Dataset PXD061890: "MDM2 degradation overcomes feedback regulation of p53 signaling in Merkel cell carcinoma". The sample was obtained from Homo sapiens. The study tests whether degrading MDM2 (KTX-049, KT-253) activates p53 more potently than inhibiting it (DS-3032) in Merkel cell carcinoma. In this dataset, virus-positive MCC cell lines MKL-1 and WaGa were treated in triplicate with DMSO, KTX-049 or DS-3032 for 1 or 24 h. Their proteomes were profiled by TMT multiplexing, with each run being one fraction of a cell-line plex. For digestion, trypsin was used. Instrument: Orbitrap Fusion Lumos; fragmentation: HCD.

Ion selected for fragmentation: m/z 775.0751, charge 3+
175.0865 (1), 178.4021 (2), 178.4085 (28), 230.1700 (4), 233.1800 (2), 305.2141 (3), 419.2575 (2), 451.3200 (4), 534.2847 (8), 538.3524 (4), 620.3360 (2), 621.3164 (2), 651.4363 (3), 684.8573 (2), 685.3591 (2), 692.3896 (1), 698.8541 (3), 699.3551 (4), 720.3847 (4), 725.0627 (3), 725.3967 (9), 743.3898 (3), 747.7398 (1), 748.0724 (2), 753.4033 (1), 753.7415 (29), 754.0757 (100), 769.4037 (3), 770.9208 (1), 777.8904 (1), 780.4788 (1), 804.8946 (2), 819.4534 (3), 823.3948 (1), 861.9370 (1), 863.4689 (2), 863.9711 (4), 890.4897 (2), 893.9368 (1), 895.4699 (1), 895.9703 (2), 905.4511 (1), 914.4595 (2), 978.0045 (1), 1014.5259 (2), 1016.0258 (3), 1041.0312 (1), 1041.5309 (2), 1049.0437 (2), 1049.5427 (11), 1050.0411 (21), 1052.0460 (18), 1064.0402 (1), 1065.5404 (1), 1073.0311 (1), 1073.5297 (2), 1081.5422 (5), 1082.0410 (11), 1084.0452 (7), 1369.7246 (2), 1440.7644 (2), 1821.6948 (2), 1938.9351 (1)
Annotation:
753.74 → precursor-CH4SO+++
534.28 → b2
451.32 → y1
538.35 → y2
863.97 → y15-CH4SO++ isotope
720.38 → b4
651.44 → y3
769.40 → precursor-NH3+++
819.45 → b5
305.21 → cleaved tag
863.47 → y15-CH4SO++
1369.72 → y11-CH4SO
895.97 → y15++ isotope
621.32 → b3
419.26 → b1
1440.76 → y12-CH4SO
890.49 → b6
895.47 → y15++
692.39 → a4
780.48 → y4
Best hit: [+304.2071]-NDSVVAGGGAIEM[+15.9949]ELSK[+304.2071] + a sodium ion in place of a proton (+21.982 Da) (site open) (possible, 40%) / another sequence or form (possible, 60%)